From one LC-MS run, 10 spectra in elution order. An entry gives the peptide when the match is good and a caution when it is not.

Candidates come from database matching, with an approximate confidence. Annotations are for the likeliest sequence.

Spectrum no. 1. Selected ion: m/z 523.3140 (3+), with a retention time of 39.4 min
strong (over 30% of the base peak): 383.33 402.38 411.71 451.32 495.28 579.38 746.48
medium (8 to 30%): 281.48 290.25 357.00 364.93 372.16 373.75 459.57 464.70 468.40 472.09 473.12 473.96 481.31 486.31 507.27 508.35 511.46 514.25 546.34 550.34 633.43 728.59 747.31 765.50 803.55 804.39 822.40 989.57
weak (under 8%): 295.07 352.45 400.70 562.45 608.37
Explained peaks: 290.25 (y2 2+), 364.93 (b5-H2O 2+), 373.75 (b5 2+), 383.33 (y4 2+), 402.38 (b6 2+), 411.71 (y5 2+), 451.32 (y1), 468.40 (y6 2+), 486.31 (b8-H2O 2+), 495.28 (b8 2+), 546.34 (b3), 550.34 (b9-H2O 2+), 562.45 (y2-NH3), 579.38 (y2), 633.43 (b4), 746.48 (b5), 747.31 (b5 isotope), 765.50 (y4), 803.55 (b6), 804.39 (b6 isotope), 822.40 (y5), 989.57 (b8)
Match: (+304.21)-VAASIGN(+0.98)AQK(+304.21)
Reliability: 95%
Could also be: none in contention
Mass error: -1.6 ppm | Backbone bonds with an ion: 6 of 9 | Protein's organism: Homo sapiens

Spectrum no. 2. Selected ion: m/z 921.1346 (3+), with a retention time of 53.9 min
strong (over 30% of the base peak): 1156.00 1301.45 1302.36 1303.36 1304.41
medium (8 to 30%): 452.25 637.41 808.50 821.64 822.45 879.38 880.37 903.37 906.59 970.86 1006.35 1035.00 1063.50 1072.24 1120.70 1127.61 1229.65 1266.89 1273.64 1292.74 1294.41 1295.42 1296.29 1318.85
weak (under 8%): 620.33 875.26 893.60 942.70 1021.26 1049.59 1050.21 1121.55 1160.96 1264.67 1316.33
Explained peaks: 452.25 (y4 or b1), 637.41 (b3), 821.64 (b15 2+), 822.45 (b6), 879.38 (b7), 880.37 (b7 isotope), 893.60 (y19 2+), 906.59 (b17-H2O 2+), 970.86 (y21 2+), 1006.35 (y22 2+), 1021.26 (b20 2+), 1035.00 (y23 2+), 1063.50 (y11), 1156.00 (y26 2+ or b23 2+), 1273.64 (y13-NH3), 1294.41 (b26 2+)
Match: (+304.21)-FGQGGAGPVGGQGPR(+14.02)GMGPGTPAGYGR
Reliability: 65%
Could also be: none in contention

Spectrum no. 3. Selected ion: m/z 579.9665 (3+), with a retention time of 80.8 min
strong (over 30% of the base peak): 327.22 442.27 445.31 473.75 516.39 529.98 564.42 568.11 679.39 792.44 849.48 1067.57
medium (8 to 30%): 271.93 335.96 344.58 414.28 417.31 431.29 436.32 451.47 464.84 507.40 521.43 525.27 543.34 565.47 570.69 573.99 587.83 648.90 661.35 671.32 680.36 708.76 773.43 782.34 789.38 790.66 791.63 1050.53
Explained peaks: 414.28 (a1), 417.31 (y3), 442.27 (b1), 445.31 (b4 2+), 464.84 (b5-H2O 2+), 473.75 (b5 2+), 521.43 (b6-H2O 2+), 525.27 (b2-H2O or y8-H2O 2+), 543.34 (b2), 564.42 (y4), 565.47 (y4 isotope), 573.99 (precursor-H2O 3+), 587.83 (b7 2+), 648.90 (y10 2+), 661.35 (b8 2+ or y5-H2O), 671.32 (b3), 679.39 (y5), 680.36 (y5 isotope), 773.43 (b10-H2O 2+), 782.34 (b10 2+), 792.44 (y6), 849.48 (y7), 1050.53 (y8-NH3), 1067.57 (y8)
Match: (+304.21)-HTQW(+31.99)GIDFLER
Reliability: 90%
Could also be: none in contention
Mass error: -1.7 ppm | Backbone bonds with an ion: 9 of 10 | Protein's organism: Homo sapiens

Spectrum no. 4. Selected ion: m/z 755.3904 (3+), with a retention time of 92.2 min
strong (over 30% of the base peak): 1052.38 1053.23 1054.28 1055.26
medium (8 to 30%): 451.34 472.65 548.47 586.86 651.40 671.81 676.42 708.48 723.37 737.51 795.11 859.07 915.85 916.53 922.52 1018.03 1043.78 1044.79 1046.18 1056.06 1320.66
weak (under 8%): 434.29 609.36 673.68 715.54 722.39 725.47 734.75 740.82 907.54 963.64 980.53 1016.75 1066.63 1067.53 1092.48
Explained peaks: 434.29 (b1), 451.34 (y1), 548.47 (y2), 586.86 (y7 2+), 651.40 (y8 2+), 671.81 (b9 2+), 676.42 (b3), 708.48 (y3), 722.39 (b10 2+), 795.11 (y11 2+), 859.07 (b12 2+), 915.85 (y13 2+), 922.52 (y5), 963.64 (b6), 1092.48 (b7)
Match: (+304.21)-ELEASEELDTIC(+57.02)PK(+304.21) with a sodium ion in place of a proton (+21.982 Da); the site is not settled
Reliability: 90%
Could also be: none in contention
Protein's organism: Homo sapiens

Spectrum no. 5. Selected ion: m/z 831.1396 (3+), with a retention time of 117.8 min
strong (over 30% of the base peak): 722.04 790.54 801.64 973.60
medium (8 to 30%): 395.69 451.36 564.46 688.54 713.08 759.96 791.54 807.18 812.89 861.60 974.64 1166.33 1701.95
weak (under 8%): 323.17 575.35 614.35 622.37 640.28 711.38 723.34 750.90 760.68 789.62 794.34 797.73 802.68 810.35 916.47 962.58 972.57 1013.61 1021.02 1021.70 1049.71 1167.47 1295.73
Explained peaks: 395.69 (y4 2+), 451.36 (y1), 564.46 (y2), 575.35 (b4), 688.54 (b5), 711.38 (y10 2+), 713.08 (b12-H2O 2+), 722.04 (b12 2+), 750.90 (y11-H2O 2+), 759.96 (y11 2+), 790.54 (y4), 791.54 (y4 isotope), 801.64 (b6), 802.68 (b6 isotope), 807.18 (b14-H2O 2+), 861.60 (y5), 916.47 (b7), 962.58 (y6), 973.60 (b8), 974.64 (b8 isotope), 1021.02 (b18 2+), 1295.73 (b11), 1701.95 (b15)
Match: (+304.21)-AAGALLN(+0.98)GPPQFSTAPEIK(+304.21)
Reliability: 95%
Could also be: none in contention
Mass error: -0.4 ppm | Backbone bonds with an ion: 13 of 18 | Protein's organism: Homo sapiens

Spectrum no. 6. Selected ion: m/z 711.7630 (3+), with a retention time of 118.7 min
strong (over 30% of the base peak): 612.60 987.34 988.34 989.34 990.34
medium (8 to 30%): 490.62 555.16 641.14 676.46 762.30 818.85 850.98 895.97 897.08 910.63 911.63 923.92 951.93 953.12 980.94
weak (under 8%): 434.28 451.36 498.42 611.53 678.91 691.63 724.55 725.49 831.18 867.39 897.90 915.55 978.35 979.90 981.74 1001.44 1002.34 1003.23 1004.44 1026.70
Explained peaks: 434.28 (b1), 490.62 (b3 2+), 498.42 (y4), 555.16 (b4 2+), 611.53 (y5), 612.60 (b5 2+), 641.14 (b6 2+), 724.55 (y6), 762.30 (b8 2+), 818.85 (b9 2+), 850.98 (y12 2+), 910.63 (y8), 923.92 (b11 2+)
Match: (+304.21)-ELK(+304.21)EN(+0.98)GELLPILR
Reliability: 90%
Could also be: none in contention
Mass error: -1.4 ppm | Backbone bonds with an ion: 9 of 12 | Protein's organism: Homo sapiens

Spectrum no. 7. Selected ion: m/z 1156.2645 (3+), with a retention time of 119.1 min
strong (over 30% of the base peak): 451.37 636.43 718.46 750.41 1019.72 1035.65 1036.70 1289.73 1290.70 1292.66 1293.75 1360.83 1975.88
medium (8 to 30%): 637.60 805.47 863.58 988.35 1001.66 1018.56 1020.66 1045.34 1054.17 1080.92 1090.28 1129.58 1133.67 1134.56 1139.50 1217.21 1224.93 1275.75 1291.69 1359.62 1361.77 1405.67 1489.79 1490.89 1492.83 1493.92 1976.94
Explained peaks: 451.37 (y1), 636.43 (y3), 637.60 (y3 isotope), 718.46 (b4), 750.41 (y4), 805.47 (b5), 863.58 (y5), 988.35 (b16 2+), 1001.66 (b7-H2O), 1018.56 (y7-NH3), 1019.72 (b7), 1020.66 (b7 isotope), 1035.65 (y7), 1036.70 (y7 isotope), 1054.17 (y16 2+), 1133.67 (b8), 1139.50 (y18 2+), 1224.93 (y20 2+), 1275.75 (y9-NH3), 1289.73 (b10), 1290.70 (b10 isotope), 1292.66 (y9), 1293.75 (b22-H2O 2+), 1359.62 (b23 2+), 1360.83 (b11), 1361.77 (b11 isotope), 1405.67 (y10), 1489.79 (b12), 1490.89 (b12 isotope), 1492.83 (y11), 1493.92 (y11 isotope)
Match: (+304.21)-N(+0.98)GQLSTINGVAEQDELSLQEGDLNGQK(+304.21)
Reliability: 85%
Could also be: (+304.21)-NGQLSTIN(+0.98)GVAEQDELSLQEGDLNGQK(+304.21), probability 5%
Mass error: -0.1 ppm | Backbone bonds with an ion: 16 of 26 | Protein's organism: Homo sapiens

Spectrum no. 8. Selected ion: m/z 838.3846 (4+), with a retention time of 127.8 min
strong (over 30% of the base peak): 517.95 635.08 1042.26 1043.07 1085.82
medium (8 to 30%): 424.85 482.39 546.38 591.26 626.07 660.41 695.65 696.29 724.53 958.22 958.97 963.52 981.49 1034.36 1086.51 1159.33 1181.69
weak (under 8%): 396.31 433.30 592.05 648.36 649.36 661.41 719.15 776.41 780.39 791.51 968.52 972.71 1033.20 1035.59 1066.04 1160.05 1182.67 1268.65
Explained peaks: 396.31 (b5 2+), 424.85 (b6 2+), 433.30 (b2), 482.39 (b7 2+), 517.95 (b8 2+), 546.38 (b3), 635.08 (b10 2+), 660.41 (b4), 661.41 (b4 isotope), 724.53 (y13 2+), 780.39 (y6), 791.51 (b5), 958.22 (y18 2+), 963.52 (b7), 968.52 (y8), 1042.26 (y20 2+), 1085.82 (y21 2+), 1159.33 (y22 2+), 1181.69 (b9), 1182.67 (b9 isotope), 1268.65 (b10)
Match: (+304.21)-GAINMGDAFSPAPAGNQGPPPMMGMNMNN(+0.98)R
Reliability: 35%
Could also be: (+304.21)-GAINMGDAFSPAPAGNQGPPPMMGMN(+0.98)MNNR, probability 25%; (+304.21)-GAINMGDAFSPAPAGNQGPPPMMGMNMN(+0.98)NR, probability 15%; (+304.21)-GAINMGDAFSPAPAGN(+0.98)QGPPPMMGMNMNNR, probability 5%
Protein's organism: Homo sapiens

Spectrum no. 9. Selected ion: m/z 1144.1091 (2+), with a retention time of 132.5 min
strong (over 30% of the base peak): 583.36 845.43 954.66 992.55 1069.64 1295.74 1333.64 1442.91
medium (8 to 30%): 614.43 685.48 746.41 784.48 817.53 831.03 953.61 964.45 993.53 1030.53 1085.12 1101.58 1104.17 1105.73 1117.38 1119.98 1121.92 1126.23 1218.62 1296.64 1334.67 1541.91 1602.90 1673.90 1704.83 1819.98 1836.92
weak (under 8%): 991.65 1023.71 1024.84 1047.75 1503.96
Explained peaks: 583.36 (b2), 614.43 (y2), 685.48 (y3), 746.41 (b3), 784.48 (y4), 817.53 (a4), 845.43 (b4), 954.66 (y6), 992.55 (b5), 993.53 (b5 isotope), 1069.64 (y7), 1218.62 (b7), 1295.74 (y9), 1296.64 (y9 isotope), 1333.64 (b8), 1334.67 (b8 isotope), 1442.91 (y10), 1503.96 (b10), 1541.91 (y11), 1602.90 (b11), 1673.90 (b12), 1704.83 (y12), 1819.98 (y13), 1836.92 (b13)
Match: (+304.21)-YDYVFPEN(+0.98)GLVAYK(+304.21)
Reliability: 99%
Could also be: none in contention
Mass error: -1.4 ppm | Backbone bonds with an ion: 11 of 13 | Protein's organism: Homo sapiens

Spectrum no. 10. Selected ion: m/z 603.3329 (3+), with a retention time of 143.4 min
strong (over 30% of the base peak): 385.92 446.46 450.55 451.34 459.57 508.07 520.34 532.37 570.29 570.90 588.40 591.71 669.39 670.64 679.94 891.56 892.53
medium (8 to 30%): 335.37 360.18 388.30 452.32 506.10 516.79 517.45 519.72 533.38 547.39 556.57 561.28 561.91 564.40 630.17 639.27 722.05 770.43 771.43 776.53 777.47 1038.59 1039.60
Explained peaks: 335.37 (y2 2+), 385.92 (y3 2+), 446.46 (b5 2+), 451.34 (y1), 452.32 (y1 isotope), 459.57 (y4 2+), 516.79 (y5 2+), 519.72 (b6 2+), 532.37 (b2), 561.28 (b7-H2O 2+), 570.29 (b7 2+), 639.27 (y7 2+), 669.39 (y2), 670.64 (b8-H2O 2+), 770.43 (y3), 776.53 (b4), 891.56 (b5), 1038.59 (b6)
Match: (+304.21)-NLPFDFTW(+31.99)K(+304.21)
Reliability: 90%
Could also be: none in contention
Mass error: -1.8 ppm | Backbone bonds with an ion: 6 of 8 | Protein's organism: Homo sapiens

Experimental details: Organism: Homo sapiens. Proteome integral solubility alteration (PISA) thermal stability assays were used to find proteins whose thermostability changes with calcium, across human cell lysate, yeast lysate and mouse mitochondria. In these runs, HEK293T lysates treated with EGTA, calcium, magnesium or calcium plus magnesium were heated over a 42-62 °C gradient, and the soluble fractions were TMTpro-multiplexed and fractionated. Recorded for this sample: strain: HEK293T; material: cell lysate, soluble fraction after heating; treatment: thermal gradient 42-62 °C (PISA); fraction: 3. The peptides result from digestion with trypsin. Tandem mass spectra were obtained on Orbitrap Eclipse by means of CID fragmentation. Fragment m/z values are accurate only to about 0.5.